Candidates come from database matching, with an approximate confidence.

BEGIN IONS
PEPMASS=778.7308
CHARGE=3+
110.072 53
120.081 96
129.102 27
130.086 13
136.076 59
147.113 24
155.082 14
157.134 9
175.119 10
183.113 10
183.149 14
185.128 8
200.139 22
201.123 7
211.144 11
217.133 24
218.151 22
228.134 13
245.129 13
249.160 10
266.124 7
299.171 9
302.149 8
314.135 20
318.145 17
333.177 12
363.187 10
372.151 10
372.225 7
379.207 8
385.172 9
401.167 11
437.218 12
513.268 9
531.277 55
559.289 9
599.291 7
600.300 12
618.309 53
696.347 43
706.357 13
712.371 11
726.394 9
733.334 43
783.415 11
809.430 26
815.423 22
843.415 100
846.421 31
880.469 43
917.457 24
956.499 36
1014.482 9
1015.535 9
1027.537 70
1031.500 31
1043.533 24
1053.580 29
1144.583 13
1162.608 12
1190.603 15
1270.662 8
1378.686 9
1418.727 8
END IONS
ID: FPGYLGAHIAYLNALDSPTDAK (confidence 99%)
Modified residues: none
Share of listed intensity explained: 77%
Bonds covered: 16 of 21
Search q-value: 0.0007
Organism: Spodoptera frugiperda
Precursor neutral mass: 2333.171 Da
Order not fixed by the main ion series: F1-P2, Y4-A7, P18-T19
Fragment matches: imm(H) 110.072 | imm(F) 120.081 | y1-H2O+ 129.102 | y1-NH3+ 130.086 | imm(Y) 136.076 | y1+ 147.113 | int(PG) 155.082 | int(IA-CO) 157.134 | int(IA) 185.128 | y2-H2O+ 200.139 | y2-NH3+ 201.123 | a2+ 217.133 | y2+ 218.151 | int(LN) 228.134 | b2+ 245.129 | int(GAH) 266.124 | int(LNA) 299.171 | b3+ 302.149 | int(PTD) 314.135 | int(PGY) 318.145 | y3+ 333.177 | int(LGAH) 379.207 | int(PTDA) 385.172 | int(DSPT) 401.167 | y5-H2O+ 513.268 | y5+ 531.277 | int(PGYLGA) 559.289 | y6-H2O+ 600.300 | y6+ 618.309 | b7+ 706.357 | y7+ 733.334 | a8+ 815.423 | b8+ 843.415 | y8+ 846.421 | y9+ 917.457 | b9+ 956.499 | y10-NH3+ 1014.482 | b10+ 1027.537 | y10+ 1031.500 | y11+ 1144.583 | a11+ 1162.608 | b11+ 1190.603 | y13+ 1378.686

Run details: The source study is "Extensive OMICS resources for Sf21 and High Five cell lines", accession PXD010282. The study's record names Spodoptera frugiperda and Trichoplusia ni. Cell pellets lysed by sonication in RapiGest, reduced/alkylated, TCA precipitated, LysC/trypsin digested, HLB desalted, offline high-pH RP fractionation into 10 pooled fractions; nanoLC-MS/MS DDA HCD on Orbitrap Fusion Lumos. Proteins were proteolysed with trypsin. Fragment peaks have been charge-reduced to 1+ wherever their charge could be determined.